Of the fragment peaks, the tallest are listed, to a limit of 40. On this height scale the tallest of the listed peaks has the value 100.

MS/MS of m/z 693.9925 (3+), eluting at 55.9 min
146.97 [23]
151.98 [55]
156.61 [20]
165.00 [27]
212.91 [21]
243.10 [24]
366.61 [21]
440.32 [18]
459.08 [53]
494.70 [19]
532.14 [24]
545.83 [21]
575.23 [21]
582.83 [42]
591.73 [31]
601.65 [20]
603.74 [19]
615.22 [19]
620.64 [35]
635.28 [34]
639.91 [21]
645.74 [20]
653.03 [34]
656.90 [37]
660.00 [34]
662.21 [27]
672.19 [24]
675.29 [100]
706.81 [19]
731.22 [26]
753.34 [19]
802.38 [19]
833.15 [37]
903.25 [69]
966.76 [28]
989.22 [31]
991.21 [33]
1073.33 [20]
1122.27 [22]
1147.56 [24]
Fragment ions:
ion	m/z
y1 +K	146.97
y6	532.14
y9 +DEG	833.15
y11 +GT	991.21
y14²⁺ +DAT	639.91
y15²⁺ +A	675.29
y19²⁺	903.25
y20²⁺ +Q	966.76
b6	731.22
b6²⁺	366.61
b7 +A	802.38
b8²⁺ +D	459.08
b9²⁺ +A	494.70
b12-H2O²⁺	615.22
Suggested sequence: M(ox)QADRIADATGTDEGAVASGK
ID confidence: 99%
Molecular formula: C82H138N26O35S
Mass error: +0.9 ppm
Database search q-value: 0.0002
Order not shown by the fragments: A3-I6, G11-T12, D13-G15, A16-G20

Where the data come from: The biological source of the sample is Cupriavidus necator H16. Digestion of the proteins employed trypsin. Mass spectrometer: Orbitrap Fusion Lumos. Fragment masses are of low resolution, good to about 0.5 m/z.